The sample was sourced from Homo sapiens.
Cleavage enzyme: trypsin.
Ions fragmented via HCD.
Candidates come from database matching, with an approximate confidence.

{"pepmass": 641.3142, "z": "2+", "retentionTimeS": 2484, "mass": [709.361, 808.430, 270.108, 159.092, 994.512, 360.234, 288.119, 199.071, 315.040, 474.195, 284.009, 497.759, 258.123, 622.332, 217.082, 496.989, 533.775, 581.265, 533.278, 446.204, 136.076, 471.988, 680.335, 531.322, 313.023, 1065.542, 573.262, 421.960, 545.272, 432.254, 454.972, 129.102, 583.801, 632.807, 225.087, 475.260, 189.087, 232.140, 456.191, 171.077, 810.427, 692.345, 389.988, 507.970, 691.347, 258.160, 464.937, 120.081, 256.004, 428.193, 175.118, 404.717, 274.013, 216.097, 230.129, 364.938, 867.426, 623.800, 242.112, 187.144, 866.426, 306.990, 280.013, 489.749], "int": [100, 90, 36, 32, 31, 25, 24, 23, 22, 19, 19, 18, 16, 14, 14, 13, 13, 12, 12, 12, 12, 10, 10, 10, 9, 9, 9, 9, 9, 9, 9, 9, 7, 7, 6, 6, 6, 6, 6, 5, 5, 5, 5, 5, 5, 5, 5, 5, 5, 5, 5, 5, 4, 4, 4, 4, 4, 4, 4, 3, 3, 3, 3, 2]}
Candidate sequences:
1. N(deam)TAWVSFDGRK (0.99)
Modified residues: deamidation on N1; Share of listed intensity explained: 71%; Backbone bonds with an ion: 8 of 10; From protein: NAD kinase (NADK, O95544); Residues: 376-386; Protein's organism: Homo sapiens
Annotated peaks: immonium F 120.081 | y1-H2O 129.102 | immonium W 159.092 | a2 189.087 | b2-H2O 199.071 | b2 217.082 | AW-CO internal 230.129 | AW internal 258.123 | b3-H2O 270.108 | b3 288.119 | y3 360.234 | y7²⁺ 404.717 | a4 446.204 | b4-H2O 456.191 | b4 474.195 | y4 475.260 | y8²⁺ 497.759 | y9²⁺ 533.278 | y9²⁺ 13C 533.775 | a5 545.272 | b5 573.262 | y10²⁺ 583.801 | y5 622.332 | precursor-NH3²⁺ 632.807 | y6-H2O 691.347 | y6-NH3 692.345 | y6 709.361 | y7 808.430 | y8 994.512 | y9 1065.542